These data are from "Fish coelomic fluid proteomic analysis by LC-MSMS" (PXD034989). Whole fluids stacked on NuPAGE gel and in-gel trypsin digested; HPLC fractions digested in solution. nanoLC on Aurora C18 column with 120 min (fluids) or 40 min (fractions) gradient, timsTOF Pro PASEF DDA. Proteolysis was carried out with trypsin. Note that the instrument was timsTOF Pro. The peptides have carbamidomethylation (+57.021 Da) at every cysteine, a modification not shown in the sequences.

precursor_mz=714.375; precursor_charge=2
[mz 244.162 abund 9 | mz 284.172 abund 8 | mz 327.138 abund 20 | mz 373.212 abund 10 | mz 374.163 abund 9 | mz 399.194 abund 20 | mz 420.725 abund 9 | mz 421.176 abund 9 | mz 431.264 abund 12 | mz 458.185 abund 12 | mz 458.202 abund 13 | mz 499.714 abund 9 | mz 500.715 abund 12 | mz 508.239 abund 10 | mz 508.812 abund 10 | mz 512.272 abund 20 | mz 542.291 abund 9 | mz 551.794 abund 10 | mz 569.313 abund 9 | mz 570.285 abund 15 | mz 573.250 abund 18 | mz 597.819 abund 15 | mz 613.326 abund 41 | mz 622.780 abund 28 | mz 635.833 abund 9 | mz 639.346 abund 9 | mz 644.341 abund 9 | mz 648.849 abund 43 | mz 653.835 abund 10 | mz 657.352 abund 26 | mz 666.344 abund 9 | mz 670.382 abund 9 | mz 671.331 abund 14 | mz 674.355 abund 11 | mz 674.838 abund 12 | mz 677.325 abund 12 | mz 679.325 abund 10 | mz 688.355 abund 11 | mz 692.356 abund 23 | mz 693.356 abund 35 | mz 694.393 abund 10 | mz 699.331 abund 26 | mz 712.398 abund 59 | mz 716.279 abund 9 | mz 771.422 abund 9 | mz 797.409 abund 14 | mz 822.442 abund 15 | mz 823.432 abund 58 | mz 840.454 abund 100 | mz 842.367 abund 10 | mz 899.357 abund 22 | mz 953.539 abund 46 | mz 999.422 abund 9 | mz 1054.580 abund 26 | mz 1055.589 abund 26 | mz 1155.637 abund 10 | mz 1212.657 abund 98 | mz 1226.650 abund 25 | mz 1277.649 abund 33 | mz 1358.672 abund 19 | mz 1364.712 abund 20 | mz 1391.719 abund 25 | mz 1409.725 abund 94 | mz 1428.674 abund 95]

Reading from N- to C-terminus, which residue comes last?
Residue: lysine (K).

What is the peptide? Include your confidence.
NTGTTIQVTLDHK
Posterior probability: 99%

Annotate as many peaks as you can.
284.172 is y2, 374.163 is b4, 399.194 is y3, 420.725 is y7++, 458.185 is b5-NH3, 512.272 is y4, 569.313 is y10-H2O++, 570.285 is b6-H2O, 597.819 is y11-H2O++, 613.326 is y5, 648.849 is y12-NH3++, 657.352 is y12++, 694.393 is y6-H2O, 699.331 is b7-NH3, 712.398 is y6, 797.409 is b8-H2O, 822.442 is y7-H2O, 823.432 is y7-NH3, 840.454 is y7, 953.539 is y8, 1054.580 is y9, 1055.589 is y9 iso1, 1155.637 is y10, 1212.657 is y11

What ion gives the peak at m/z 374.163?
The annotation at m/z 374.163 is b4, which stands for the first 4 residues (NTGT), charge 1+.